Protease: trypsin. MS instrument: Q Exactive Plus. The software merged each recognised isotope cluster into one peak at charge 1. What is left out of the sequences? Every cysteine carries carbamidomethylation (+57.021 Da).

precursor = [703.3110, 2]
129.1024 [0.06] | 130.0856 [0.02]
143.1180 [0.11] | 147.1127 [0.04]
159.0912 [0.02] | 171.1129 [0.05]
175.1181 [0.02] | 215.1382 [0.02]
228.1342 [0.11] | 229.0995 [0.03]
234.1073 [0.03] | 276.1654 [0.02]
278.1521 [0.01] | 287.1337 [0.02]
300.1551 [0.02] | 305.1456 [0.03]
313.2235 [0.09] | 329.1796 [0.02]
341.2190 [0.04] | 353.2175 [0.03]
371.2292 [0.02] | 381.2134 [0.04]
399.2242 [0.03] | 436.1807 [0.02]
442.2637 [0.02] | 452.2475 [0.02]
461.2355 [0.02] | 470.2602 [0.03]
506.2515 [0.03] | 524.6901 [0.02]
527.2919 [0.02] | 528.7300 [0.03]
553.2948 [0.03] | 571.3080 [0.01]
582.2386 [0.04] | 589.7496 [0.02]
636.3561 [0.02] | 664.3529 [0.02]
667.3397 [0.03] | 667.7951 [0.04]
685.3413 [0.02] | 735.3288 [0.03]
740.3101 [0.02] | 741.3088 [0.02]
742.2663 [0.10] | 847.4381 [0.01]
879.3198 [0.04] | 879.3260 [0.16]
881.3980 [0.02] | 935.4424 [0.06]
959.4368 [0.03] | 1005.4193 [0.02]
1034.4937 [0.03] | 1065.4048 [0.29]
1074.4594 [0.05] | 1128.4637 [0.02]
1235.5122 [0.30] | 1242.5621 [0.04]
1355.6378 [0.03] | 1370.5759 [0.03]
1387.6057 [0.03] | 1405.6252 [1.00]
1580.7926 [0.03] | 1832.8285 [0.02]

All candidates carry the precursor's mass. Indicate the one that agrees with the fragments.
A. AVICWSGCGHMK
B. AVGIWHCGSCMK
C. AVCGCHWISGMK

B; AVGIWHCGSCMK. How many b and y ions match? 6 for A, 16 for B and 6 for C.

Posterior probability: 0.99
What each peak is: {"129.10": "y1-H2O", "130.09": "y1-NH3", "143.12": "a2", "147.11": "y1", "159.09": "immonium W", "171.11": "b2", "228.13": "b3", "278.15": "y2", "313.22": "a4", "341.22": "b4", "524.69": "y8-NH3++", "527.29": "b5", "582.24": "y5", "589.75": "y9++", "664.35": "b6", "667.80": "y11++", "742.27": "y6", "879.33": "y7", "881.40": "b8", "1065.40": "y8", "1128.46": "b10", "1235.51": "y10", "1405.63": "parent"}